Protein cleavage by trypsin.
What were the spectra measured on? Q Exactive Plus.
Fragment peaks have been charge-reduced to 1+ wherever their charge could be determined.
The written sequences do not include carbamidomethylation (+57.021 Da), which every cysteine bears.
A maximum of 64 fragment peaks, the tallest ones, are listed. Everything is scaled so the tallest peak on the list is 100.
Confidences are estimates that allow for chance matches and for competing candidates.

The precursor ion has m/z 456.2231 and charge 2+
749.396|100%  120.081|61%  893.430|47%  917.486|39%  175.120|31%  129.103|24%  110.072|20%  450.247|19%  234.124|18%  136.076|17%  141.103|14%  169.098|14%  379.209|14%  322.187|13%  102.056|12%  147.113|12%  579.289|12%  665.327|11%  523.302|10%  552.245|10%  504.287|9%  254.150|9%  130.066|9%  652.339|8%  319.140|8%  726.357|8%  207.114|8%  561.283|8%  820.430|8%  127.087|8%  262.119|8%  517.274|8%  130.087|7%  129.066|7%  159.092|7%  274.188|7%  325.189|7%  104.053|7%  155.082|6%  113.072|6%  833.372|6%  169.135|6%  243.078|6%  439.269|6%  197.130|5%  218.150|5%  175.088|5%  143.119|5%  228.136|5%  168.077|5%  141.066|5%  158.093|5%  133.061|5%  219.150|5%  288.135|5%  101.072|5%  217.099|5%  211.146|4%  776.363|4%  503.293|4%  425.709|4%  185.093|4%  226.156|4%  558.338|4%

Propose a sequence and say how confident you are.
#1 QGFEAGFR (almost certain, 99%)

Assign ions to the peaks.
101.072 = a1; 102.056 = imm(E); 120.081 = imm(F); 158.093 = a2; 168.077 = b2-H2O; 175.120 = y1; 322.187 = y2; 379.209 = y3; 450.247 = y4; 561.283 = y5-H2O; 579.289 = y5; 726.357 = y6

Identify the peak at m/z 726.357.
That peak, m/z 726.357, is y6: the last 6 residues (FEAGFR), charge 1+.

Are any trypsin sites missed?
There are none.

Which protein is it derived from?
Type III secretion protein (HWQ14_14565, A0A7H8UKV9), residues 33 to 40.